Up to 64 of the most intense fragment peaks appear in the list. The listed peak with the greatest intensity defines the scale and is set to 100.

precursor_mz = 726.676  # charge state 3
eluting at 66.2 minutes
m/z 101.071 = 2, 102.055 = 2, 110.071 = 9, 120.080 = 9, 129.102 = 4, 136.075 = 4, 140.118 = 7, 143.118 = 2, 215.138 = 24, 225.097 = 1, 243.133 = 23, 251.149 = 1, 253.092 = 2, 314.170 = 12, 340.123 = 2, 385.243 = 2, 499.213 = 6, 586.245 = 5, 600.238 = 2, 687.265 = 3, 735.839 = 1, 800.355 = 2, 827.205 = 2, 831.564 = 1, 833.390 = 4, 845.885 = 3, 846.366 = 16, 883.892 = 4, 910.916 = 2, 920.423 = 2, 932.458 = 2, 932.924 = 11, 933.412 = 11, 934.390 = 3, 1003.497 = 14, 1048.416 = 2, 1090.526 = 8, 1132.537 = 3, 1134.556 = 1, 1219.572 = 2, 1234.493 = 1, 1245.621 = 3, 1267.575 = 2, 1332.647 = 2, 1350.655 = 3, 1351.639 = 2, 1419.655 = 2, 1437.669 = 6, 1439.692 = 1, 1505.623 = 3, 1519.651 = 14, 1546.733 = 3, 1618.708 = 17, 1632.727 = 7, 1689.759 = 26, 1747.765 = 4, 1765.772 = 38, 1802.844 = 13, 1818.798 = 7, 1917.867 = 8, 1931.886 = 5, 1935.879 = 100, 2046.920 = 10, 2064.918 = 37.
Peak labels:
ion	m/z
y16	1935.879
y14	1765.772
y17	2064.918
a2	215.138
b2	243.133
y13	1618.708
y7	846.366
b3	314.170
y15^2	932.924
y17-H2O	2046.920
H immonium	110.071
F immonium	120.080
y16-H2O	1917.867
y4	499.213
y5	586.245
b16	1931.886
Y immonium	136.075
y14-H2O	1747.765
b10	1245.621
y12	1505.623
internal SHD	340.123
internal HD	253.092
E immonium	102.055
internal PYSHD	600.238
y9	1048.416
b11	1332.647
internal SH	225.097
y10	1234.493
Call: LEAVFLRDWDSPYSHDLD 99%
Mods: none; Chemical formula: C99H140N24O32; Cleavages seen: 13 of 17; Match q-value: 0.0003; Protein match: 5'-3' exonuclease PLD3 (PLD3, Q2KJJ8); Location: 460-477; Taxon: Bos taurus; Observed mass: 2177.006 Da

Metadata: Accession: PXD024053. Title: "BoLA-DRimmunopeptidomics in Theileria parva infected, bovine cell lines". The material is from Bos taurus. These peptides were analyzed without prior protease digestion.